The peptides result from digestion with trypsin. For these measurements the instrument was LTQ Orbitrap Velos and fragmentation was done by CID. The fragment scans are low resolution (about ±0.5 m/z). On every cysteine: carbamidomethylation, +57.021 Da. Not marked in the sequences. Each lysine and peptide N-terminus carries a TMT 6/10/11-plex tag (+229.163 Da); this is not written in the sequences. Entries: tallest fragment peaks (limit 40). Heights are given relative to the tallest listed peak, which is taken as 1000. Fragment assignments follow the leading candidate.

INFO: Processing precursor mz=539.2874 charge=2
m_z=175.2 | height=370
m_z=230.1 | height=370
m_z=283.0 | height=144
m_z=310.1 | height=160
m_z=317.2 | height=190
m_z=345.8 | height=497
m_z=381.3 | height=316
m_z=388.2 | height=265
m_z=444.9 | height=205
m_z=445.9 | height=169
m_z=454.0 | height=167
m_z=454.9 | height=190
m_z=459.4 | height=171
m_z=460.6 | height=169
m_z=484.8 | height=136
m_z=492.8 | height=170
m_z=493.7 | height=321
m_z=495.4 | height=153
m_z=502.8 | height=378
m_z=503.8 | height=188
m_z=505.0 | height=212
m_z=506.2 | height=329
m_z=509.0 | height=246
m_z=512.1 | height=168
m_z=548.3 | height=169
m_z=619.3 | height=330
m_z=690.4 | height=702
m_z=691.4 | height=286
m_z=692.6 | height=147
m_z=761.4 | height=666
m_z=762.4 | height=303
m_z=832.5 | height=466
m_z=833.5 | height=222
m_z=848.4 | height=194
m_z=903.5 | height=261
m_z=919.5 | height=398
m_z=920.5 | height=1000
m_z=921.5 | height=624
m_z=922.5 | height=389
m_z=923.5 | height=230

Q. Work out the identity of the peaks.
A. 175.2 = y1+, 230.1 = y5++, 317.2 = y3+ or b1+, 345.8 = y7++, 381.3 = y8++, 388.2 = b2+ or y4+, 459.4 = y5+, 548.3 = b3+, 619.3 = b4+, 690.4 = y7+, 691.4 = y7+ 13C, 761.4 = y8+, 762.4 = y8+ 13C, 832.5 = b7+, 833.5 = b7+ 13C, 903.5 = b8+

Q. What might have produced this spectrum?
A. SACAAAAAR (very high)

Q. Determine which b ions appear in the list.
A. b3, b4, b7 and b8.

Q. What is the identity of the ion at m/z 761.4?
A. That peak, m/z 761.4, is y8+: the last 8 residues (ACAAAAAR), charge 1+.